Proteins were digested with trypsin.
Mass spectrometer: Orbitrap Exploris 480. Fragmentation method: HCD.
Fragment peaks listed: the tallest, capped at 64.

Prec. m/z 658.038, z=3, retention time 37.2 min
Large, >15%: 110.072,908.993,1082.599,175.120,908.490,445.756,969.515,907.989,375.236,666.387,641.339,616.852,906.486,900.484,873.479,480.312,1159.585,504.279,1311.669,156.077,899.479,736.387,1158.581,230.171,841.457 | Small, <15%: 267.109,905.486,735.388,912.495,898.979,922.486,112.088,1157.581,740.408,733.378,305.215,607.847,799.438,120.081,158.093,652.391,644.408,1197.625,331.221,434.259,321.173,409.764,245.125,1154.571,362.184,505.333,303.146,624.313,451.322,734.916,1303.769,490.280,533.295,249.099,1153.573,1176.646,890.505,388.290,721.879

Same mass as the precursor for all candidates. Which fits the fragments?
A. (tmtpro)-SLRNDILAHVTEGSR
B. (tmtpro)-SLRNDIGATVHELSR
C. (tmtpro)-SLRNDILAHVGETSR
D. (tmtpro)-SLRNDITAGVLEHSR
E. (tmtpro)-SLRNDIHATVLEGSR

Answer B: (tmtpro)-SLRNDIGATVHELSR. Ion matches (b and y): 10 for A, 20 for B, 10 for C, 15 for D and 10 for E.

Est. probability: 99%
Identified fragments: 110.07 imm. H, 112.09 imm. R-NH3, 158.09 y1-NH3, 175.12 y1, 245.13 y2-NH3, 249.10 internal HE-H2O, 267.11 internal HE, 305.22 intact tag, 321.17 y5++, 331.22 b3++, 375.24 y3, 445.76 b5++, 504.28 y4, 505.33 b2, 533.30 y10-NH3++, 607.85 b9-H2O++, 616.85 b9++, 624.31 y5-NH3, 641.34 y5, 644.41 b3-NH3, 666.39 b10++, 734.92 b11++, 740.41 y6, 799.44 b12++, 841.46 y7, 873.48 b5-NH3, 890.51 b5, 912.50 y8, 969.52 y9, 1082.60 y10, 1197.63 y11, 1311.67 y12